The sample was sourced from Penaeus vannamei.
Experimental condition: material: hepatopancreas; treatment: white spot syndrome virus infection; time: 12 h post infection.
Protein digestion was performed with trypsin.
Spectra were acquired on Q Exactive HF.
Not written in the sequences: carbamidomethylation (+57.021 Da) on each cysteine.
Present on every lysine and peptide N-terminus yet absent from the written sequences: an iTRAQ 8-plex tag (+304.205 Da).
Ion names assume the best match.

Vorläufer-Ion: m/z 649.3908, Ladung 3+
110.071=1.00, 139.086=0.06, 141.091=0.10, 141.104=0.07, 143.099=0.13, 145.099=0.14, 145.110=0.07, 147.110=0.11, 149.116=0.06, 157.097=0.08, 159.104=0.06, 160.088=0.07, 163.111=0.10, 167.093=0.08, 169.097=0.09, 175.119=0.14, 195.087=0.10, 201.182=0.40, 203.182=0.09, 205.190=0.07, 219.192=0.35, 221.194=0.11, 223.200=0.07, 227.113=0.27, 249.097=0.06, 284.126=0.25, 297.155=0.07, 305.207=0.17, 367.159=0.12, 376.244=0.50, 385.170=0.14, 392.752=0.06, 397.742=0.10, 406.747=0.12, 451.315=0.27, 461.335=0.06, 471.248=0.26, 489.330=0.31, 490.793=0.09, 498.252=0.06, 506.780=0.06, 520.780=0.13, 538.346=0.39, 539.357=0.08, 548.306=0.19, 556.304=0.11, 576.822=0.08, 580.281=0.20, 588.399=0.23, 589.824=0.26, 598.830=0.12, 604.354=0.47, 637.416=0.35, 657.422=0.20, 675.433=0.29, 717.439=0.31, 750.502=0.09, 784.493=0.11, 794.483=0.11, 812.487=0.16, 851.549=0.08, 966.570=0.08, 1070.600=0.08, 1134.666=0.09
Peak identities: [(451.315, "y1 +K"), (538.346, "y2 +S"), (637.416, "y3 +V"), (750.502, "y4 +I"), (851.549, "y5 +T"), (966.570, "y6 +D"), (1134.666, "y8 +PA"), (376.244, "b1 +A"), (489.330, "b2 +I"), (588.399, "b3 +V"), (675.433, "b4 +S"), (812.487, "b5 +H"), (406.747, "b5++"), (490.793, "b7++ +PA"), (548.306, "b8++ +D"), (598.830, "b9++ +T"), (657.422, "b4-H2O"), (794.483, "b5-H2O"), (397.742, "b5-H2O++"), (589.824, "b9-H2O++"), (461.335, "a2"), (784.493, "a5"), (169.097, "internal PA"), (385.170, "internal PADT"), (498.252, "internal PADTI"), (110.071, "H immonium")]
Best hit: AIVSHPADTIVSK (99%)
Precursor error: +2.5 ppm; Share of listed intensity explained: 51%; Cleavages seen: 11 of 12; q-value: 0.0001; Protein match: Phosphate carrier protein, mitochondrial (C7M84_008017, A0A3R7MZV2); Protein positions: 265-277; Taxon: Penaeus vannamei; Precursor neutral mass: 1945.151 Da